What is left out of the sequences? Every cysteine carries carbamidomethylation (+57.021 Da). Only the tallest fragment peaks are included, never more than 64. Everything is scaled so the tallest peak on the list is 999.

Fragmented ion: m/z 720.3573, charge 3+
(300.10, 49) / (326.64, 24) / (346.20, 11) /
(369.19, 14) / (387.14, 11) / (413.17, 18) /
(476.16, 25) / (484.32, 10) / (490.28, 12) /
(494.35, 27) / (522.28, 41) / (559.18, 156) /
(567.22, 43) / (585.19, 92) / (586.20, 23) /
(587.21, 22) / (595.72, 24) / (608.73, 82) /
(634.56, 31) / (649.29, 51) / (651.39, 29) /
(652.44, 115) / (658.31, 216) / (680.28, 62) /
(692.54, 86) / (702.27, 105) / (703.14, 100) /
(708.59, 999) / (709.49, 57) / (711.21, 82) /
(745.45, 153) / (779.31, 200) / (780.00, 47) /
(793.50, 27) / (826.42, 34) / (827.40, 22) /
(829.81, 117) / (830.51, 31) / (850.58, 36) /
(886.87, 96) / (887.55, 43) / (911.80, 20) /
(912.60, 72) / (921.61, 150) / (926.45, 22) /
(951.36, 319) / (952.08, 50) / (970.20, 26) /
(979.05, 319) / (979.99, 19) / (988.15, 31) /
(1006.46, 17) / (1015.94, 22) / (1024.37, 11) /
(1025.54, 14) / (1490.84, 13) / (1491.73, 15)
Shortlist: {"QEENTIEVVR[Label:13C(6)15N(4)]PSDSK[Label:13C(6)15N(2)]EDR[Label:13C(6)15N(4)]": 0.99}
Mods: a heavy SILAC label on R10, a heavy SILAC label on K15 and a heavy SILAC label on R18 | Elemental formula: C68[13C]18H143N17[15N]10O36 | Monoisotopic mass: 2158.0496 Da | Intensity explained: 51% | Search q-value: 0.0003 | Measured neutral mass: 2158.050 Da
Peak assignments: 300.10 (y2); 326.64 (y5^2); 387.14 (b3); 559.18 (y9^2); 585.19 (b5-NH3); 586.20 (b5-NH3 13C); 595.72 (b10-H2O^2); 608.73 (y10^2); 649.29 (y11-H2O^2); 652.44 (y5); 658.31 (y11^2); 745.45 (b13-H2O^2); 779.31 (y13^2); 826.42 (b7-H2O); 827.40 (b7-H2O 13C); 829.81 (y14^2); 886.87 (y15^2); 921.61 (b16-H2O^2); 926.45 (b8-NH3); 951.36 (y8); 979.05 (b17-H2O^2); 988.15 (b17^2); 1015.94 (y17^2)

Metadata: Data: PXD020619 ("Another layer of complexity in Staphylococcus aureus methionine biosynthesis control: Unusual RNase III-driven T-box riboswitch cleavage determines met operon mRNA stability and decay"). The sample was obtained from Staphylococcus aureus subsp. aureus str. Newman. Sample details: strain: Newman; material: cells; medium: chemically defined medium without methionine; treatment: methionine addition after methionine deprivation; dose: 10 mM methionine. Digestion: trypsin. Expect fragment mass errors of up to 0.5 m/z.